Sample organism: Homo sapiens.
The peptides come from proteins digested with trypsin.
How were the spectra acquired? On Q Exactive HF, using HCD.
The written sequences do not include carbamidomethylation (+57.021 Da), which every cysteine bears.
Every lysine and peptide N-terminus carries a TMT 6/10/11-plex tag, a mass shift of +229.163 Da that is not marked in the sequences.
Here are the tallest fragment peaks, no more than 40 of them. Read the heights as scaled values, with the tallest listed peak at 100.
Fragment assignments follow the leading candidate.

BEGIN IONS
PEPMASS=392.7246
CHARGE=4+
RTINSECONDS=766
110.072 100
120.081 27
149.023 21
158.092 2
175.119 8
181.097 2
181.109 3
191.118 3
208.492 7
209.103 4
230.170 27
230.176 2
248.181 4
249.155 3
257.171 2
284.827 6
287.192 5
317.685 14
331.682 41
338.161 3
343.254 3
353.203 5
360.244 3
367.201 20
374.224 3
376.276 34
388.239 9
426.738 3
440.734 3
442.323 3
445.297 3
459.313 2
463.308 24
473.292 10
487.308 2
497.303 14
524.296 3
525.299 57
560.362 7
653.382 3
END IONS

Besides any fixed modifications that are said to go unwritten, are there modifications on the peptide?
No, there is none to report.

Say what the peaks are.
m/z 376.276: y_1 +K
m/z 463.308: y_2 +S
m/z 560.362: y_3 +P
m/z 287.192: b_1 +G
m/z 388.239: b_2 +T
m/z 525.299: b_3 +H
m/z 331.682: b_4²⁺ +H
m/z 367.201: b_5²⁺ +A
m/z 440.734: b_6²⁺ +F
m/z 445.297: y_2-H2O
m/z 360.244: a_2
m/z 497.303: a_3
m/z 181.109: int(HA-CO)
m/z 209.103: int(HA)
m/z 110.072: Imm-H
m/z 120.081: Imm-F
m/z 230.170: cleaved tag

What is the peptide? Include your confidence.
GTHHAFQPSK
Estimated confidence: secure

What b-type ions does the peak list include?
b1, b2, b3, b4, b5 and b6.

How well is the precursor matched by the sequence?
Theoretical m/z = 392.7241, thus error = +1.3 ppm.